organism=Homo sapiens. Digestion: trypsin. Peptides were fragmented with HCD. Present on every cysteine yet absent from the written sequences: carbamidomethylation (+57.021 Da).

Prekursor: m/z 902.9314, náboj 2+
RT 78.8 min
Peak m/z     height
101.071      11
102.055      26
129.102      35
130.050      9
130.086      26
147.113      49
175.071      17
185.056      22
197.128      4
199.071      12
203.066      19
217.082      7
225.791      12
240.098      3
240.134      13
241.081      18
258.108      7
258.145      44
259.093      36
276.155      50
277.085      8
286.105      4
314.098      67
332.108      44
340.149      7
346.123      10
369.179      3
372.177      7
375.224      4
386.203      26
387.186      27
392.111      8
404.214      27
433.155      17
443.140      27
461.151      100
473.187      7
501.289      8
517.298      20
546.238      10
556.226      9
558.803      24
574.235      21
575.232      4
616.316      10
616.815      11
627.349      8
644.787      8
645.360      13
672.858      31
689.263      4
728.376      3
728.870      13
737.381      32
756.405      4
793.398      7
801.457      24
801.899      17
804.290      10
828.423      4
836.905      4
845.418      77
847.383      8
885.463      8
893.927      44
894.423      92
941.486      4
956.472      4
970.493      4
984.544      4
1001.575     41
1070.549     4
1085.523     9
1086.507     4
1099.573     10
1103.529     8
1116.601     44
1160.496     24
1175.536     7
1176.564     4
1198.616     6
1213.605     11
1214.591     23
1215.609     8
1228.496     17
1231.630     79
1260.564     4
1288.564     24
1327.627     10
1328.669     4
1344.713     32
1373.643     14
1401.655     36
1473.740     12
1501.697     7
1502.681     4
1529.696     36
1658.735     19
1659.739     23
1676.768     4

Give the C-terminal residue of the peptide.
Lysine, i.e. K.

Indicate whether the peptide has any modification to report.
Modifications to report: none.

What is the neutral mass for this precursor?
It is 1803.848 Da, since (m/z − 1.00728) × 2 gives that value.

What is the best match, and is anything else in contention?
DSEEIDDVTRQLQEK (99%)

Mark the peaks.
461.151 (b4), 894.423 (prec-NH3++), 1231.630 (y10), 845.418 (y14++), 314.098 (b3-H2O), 276.155 (y2), 147.113 (y1), 893.927 (prec-H2O++), 332.108 (b3), 1116.601 (y9), 258.145 (y2-H2O), 1001.575 (y8), 259.093 (int. EE), 1529.696 (b13), 1401.655 (b12), 129.102 (y1-H2O), 1344.713 (y11), 737.381 (y12++), 672.858 (y11++), 404.214 (y3), 443.140 (b4-H2O), 387.186 (y3-NH3), 386.203 (y3-H2O), 102.055 (imm. E), 130.086 (y1-NH3), 558.803 (y9++), 1160.496 (b10), 801.457 (y6), 1288.564 (b11), 1659.739 (b14 isotope), 1214.591 (y10-NH3), 185.056 (b2-H2O), 574.235 (b5), 517.298 (y4), 203.066 (b2), 1658.735 (b14), 241.081 (int. EE-H2O), 801.899 (y13++), 433.155 (a4), 175.071 (a2), 728.870 (y12-NH3++), 645.360 (y5), 199.071 (int. SE-H2O), 101.071 (imm. Q), 616.815 (y10++ isotope), 616.316 (y10++), 804.290 (b7), 346.123 (int. SEE), 546.238 (a5), 1099.573 (y9-NH3), 556.226 (b5-H2O), 627.349 (y5-H2O), 501.289 (y8++), 644.787 (b11++), 372.177 (int. EEI), 258.108 (int. QE), 217.082 (int. SE), 473.187 (int. EIDD), 689.263 (b6), 984.544 (y8-NH3), 836.905 (y14-NH3++), 1260.564 (a11), 240.098 (int. QE-H2O), 728.376 (y12-H2O++)

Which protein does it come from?
RNA-binding motif protein, X-linked 2 (RBMX2, Q9Y388), residues 120 to 134.

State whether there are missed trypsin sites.
Uncut after R10; total 1.

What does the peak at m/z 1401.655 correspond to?
For m/z 1401.655, the assignment is b12: the first 12 residues (DSEEIDDVTRQL), charge 1+.

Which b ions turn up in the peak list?
b2, b3, b4, b5, b6, b7, b10, b11, b12, b13 and b14.